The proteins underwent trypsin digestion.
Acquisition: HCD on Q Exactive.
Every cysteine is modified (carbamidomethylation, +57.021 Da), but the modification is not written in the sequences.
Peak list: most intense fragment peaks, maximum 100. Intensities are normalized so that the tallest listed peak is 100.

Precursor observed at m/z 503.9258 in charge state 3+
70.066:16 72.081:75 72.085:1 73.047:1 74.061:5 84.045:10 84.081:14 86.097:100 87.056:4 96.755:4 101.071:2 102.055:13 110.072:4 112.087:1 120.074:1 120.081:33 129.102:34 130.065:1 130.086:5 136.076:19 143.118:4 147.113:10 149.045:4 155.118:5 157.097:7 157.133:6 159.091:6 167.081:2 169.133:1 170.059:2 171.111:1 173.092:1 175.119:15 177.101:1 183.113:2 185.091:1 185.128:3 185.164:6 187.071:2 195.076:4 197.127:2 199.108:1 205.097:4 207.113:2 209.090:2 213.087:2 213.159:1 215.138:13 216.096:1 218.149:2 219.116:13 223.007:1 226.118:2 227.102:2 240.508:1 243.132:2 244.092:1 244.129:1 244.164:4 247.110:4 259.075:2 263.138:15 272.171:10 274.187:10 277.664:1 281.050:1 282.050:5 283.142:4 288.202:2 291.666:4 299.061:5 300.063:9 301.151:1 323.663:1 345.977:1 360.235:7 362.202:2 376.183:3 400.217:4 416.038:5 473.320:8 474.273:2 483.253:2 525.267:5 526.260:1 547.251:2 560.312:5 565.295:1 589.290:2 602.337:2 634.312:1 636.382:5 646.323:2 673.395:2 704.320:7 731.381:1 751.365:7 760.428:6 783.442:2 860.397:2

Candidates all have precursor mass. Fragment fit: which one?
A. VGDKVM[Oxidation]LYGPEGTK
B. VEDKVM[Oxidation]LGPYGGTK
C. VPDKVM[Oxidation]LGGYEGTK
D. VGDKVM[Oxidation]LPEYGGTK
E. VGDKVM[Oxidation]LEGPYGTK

Final answer: D, VGDKVM[Oxidation]LPEYGGTK.

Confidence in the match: confident
Fragment annotation: imm P (70.066); imm V (72.081); y1++ (74.061); imm E-H2O (84.045); imm K-NH3 (84.081); imm L/I (86.097); imm E (102.055); a2 (129.102); y1-NH3 (130.086); imm Y (136.076); y1 (147.113); b2 (157.097); y4-NH3++ (173.092); int(PE-CO) (199.108); int(PE-H2O) (209.090); int(GGT) (216.096); int(VM[Oxidation]-CO) (219.116); int(PE) (227.102); a3 (244.129); int(VM[Oxidation]) (247.110); y5++ (263.138); int(GDK) (301.151); b6++ (323.663); y4 (362.202); y7++ (376.183); b4 (400.217); y5 (525.267); b6 (646.323); y7 (751.365)